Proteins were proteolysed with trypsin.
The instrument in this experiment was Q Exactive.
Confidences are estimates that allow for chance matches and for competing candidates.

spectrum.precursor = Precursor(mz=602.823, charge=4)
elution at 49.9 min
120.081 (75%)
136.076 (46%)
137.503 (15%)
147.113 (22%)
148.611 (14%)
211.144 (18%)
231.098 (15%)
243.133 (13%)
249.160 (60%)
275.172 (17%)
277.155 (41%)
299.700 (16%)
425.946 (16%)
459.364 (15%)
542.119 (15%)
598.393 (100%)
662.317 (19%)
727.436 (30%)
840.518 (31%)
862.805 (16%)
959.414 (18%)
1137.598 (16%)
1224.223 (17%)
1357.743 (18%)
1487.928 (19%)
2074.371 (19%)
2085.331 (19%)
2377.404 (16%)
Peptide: YIVGATDFASQLSSQIEPLIQK (90%)
Mods: none | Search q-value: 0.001 | Observed mass: 2407.263 Da
Assigned peaks: y1 (147.113) | y2 (275.172) | y5 (598.393) | y5 2+ (299.700) | y6 (727.436) | y7 (840.518) | b2 (277.155) | a2 (249.160) | int. PL (211.144) | int. IE (243.133) | immonium F (120.081) | immonium Y (136.076)